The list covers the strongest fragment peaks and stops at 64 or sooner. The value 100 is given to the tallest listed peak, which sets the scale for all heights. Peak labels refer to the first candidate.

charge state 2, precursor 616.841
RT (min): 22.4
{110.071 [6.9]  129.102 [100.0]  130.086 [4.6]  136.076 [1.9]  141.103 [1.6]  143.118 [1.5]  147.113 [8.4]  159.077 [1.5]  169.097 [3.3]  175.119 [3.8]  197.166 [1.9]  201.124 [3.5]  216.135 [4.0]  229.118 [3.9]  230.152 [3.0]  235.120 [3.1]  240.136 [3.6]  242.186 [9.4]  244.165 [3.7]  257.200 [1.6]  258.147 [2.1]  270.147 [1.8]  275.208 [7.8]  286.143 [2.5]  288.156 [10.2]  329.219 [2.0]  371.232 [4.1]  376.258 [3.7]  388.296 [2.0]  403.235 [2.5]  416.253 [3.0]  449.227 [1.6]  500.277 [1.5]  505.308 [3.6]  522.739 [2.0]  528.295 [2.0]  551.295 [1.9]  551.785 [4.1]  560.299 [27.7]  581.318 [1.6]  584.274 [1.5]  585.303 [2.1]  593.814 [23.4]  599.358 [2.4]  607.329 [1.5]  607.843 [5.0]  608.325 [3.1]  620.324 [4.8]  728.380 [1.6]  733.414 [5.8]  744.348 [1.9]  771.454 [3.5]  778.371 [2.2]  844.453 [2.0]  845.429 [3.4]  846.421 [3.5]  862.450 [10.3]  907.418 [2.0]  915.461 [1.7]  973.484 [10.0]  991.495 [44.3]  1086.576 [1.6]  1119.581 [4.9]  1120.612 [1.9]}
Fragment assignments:
147.113,y1 +K
275.208,y2 +K
376.258,y3 +T
505.308,y4 +E
620.324,y5 +D
733.414,y6 +L
862.450,y7 +E
991.495,y8 +E
1119.581,y9 +K
560.299,y9++
242.186,b2 +IK
371.232,b3 +E
500.277,b4 +E
728.380,b6 +LD
1086.576,b9 +ETK
129.102,y1-H2O
130.086,y1-NH3
257.200,y2-H2O
844.453,y7-H2O
845.429,y7-NH3
973.484,y8-H2O
551.295,y9-H2O++
551.785,y9-NH3++
607.843,precursor-H2O++
608.325,precursor-NH3++
201.124,internal-LD-CO
229.118,internal-LD
230.152,internal-TK
240.136,internal-KE-H2O
258.147,internal-KE
Top hit: IKEELDETKK
Conf.: 0.99
Molecular formula: C53H93N13O20 | Monoisotopic mass: 1231.6660 Da | Bonds covered: 9 of 9 | Residues the ladder does not order: none

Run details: Source species: Danio rerio. Sample details: material: gut; genotype: wild type. Proteins were cut into peptides with trypsin. The mass spectrometer used was Orbitrap Exploris 480, with HCD as the fragmentation method.